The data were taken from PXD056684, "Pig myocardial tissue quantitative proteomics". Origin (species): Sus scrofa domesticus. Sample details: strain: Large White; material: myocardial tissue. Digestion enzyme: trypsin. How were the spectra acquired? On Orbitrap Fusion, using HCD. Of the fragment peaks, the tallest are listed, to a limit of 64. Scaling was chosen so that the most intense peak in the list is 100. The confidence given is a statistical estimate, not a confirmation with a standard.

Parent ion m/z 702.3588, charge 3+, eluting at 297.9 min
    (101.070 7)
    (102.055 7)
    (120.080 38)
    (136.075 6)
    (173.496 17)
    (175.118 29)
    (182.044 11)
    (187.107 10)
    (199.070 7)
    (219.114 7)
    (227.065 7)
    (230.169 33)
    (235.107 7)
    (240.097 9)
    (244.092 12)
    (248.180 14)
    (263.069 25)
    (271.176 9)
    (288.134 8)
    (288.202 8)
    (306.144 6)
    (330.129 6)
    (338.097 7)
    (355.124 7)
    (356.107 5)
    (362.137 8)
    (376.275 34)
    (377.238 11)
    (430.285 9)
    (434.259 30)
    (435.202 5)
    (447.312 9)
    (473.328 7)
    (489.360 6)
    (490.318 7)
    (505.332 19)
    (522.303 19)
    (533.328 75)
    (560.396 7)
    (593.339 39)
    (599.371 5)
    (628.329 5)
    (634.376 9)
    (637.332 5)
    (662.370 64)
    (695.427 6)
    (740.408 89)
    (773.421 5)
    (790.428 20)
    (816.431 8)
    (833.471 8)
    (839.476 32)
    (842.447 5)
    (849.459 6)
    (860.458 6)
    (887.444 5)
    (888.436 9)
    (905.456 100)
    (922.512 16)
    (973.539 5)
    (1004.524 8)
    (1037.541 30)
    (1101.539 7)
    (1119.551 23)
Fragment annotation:
101.07: Q immonium
102.06: E immonium
120.08: F immonium
175.12: y(1)
219.11: internal FA
230.17: intact tag
235.11: internal SF
244.09: internal QD
263.07: internal DM(ox)
271.18: y(2)-NH3
288.13: internal FAS-H2O
288.20: y(2)
306.14: internal FAS
330.13: internal DVD
362.14: internal VDM(ox)
377.24: b(1)
434.26: b(2)
505.33: a(3)
522.30: y(4)
533.33: b(3)
593.34: y(5)
634.38: a(4)
662.37: b(4)
740.41: y(6)
790.43: b(5)
839.48: y(7)
887.44: b(6)-H2O
888.44: b(6)-NH3
905.46: b(6)
922.51: y(8)-CH4SO
1004.52: b(7)
1037.54: y(9)-CH4SO
1101.54: y(9)
1119.55: b(8)
Ranked matches:
  (tmt)-FGVEQDVDM(ox)VFASFIR (confidence 0.99)
PTMs: a TMT 6/10/11-plex tag on the N-terminus and oxidation on M9
Chemical formula: C93[13C]4H146N21[15N]O28S
Calculated monoisotopic mass: 2104.0502 Da
Precursor mass error: +2.1 ppm
Share of listed intensity explained: 77%
From protein: Pyruvate kinase (PKM, A0A0B8S031)
Observed mass: 2104.055 Da
Residues the ladder does not order: S13-F14